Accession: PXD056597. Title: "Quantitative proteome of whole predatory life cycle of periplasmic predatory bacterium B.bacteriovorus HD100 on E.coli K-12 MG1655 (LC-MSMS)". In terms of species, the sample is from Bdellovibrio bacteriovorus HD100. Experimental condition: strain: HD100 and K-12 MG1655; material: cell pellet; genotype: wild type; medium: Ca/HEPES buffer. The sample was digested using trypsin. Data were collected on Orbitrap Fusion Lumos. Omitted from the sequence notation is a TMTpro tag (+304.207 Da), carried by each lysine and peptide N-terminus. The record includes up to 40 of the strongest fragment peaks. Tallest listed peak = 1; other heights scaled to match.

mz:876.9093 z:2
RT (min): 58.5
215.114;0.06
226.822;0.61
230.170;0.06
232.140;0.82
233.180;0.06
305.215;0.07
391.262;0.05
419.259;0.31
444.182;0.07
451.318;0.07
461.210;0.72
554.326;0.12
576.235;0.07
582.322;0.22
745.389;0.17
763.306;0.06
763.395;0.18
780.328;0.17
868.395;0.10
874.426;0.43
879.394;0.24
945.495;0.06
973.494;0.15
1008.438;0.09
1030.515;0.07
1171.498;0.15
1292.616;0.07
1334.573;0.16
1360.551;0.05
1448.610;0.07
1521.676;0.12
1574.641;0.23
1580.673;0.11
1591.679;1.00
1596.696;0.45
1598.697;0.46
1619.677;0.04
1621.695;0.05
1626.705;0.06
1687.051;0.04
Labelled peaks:
* 232.140 = y2 +GR
* 461.210 = y4 +ND
* 576.235 = y5 +D
* 780.328 = y7 +GF
* 879.394 = y8 +V
* 1008.438 = y9 +E
* 1171.498 = y10 +Y
* 1334.573 = y11 +Y
* 419.259 = b1 +N
* 582.322 = b2 +Y
* 745.389 = b3 +Y
* 874.426 = b4 +E
* 973.494 = b5 +V
* 1030.515 = b6 +G
* 1292.616 = b8 +FD
* 1521.676 = b10 +ND
* 215.114 = y2-NH3
* 444.182 = y4-NH3
* 763.306 = y7-NH3
* 391.262 = a1
* 554.326 = a2
* 945.495 = a5
* 868.395 = p-NH3++
* 305.215 = cleaved tag
Interpretation: NYYEVGFDNDGR (confident)
Chemical formula: C71[13C]7H110N18[15N]2O26; Calculated mass: 1751.8076 Da; Cleavages seen: 9 of 11; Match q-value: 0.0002; Source protein: Xanthine dehydrogenase, C-terminal subunit (xdhB, Q6MJY2); Location: 273-284; Taxon: Bdellovibrio bacteriovorus; Observed mass: 1751.804 Da; Order not shown by the fragments: N9-D10, G11-R12